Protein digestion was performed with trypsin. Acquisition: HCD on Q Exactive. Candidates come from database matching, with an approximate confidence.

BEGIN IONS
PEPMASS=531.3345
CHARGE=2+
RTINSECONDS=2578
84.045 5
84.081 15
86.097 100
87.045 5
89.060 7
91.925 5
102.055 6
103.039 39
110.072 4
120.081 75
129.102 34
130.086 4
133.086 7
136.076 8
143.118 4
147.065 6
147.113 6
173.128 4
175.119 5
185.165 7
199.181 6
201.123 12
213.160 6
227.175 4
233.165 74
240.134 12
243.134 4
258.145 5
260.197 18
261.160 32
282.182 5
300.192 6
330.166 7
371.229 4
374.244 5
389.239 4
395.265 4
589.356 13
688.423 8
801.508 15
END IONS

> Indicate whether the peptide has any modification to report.
No modifications to list.

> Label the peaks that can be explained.
y2 +KI = 260.197, y3 +E = 389.239, y5 +SL = 589.356, y6 +V = 688.423, y7 +L = 801.508, b2 +FI = 261.160, b3 +L = 374.244, y3-H2O = 371.229, a2 = 233.165, internal SL-CO = 173.128, internal LV-CO = 185.165, internal IL-CO = 199.181, internal SL = 201.123, internal LV = 213.160, internal IL = 227.175, internal EK-H2O = 240.134, internal LE = 243.134, internal EK = 258.145, internal LVS-H2O = 282.182, internal LVS = 300.192, internal SLE = 330.166, imm(E-H2O) = 84.045, imm(K-NH3) = 84.081, imm(L/I) = 86.097, imm(E) = 102.055, imm(F) = 120.081

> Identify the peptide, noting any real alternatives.
FILVSLEKI
Match confidence: very strong
Alternative assignments: -

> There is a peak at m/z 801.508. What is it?
m/z 801.508 represents y7, namely the last 7 residues (LVSLEKI), charge 1+.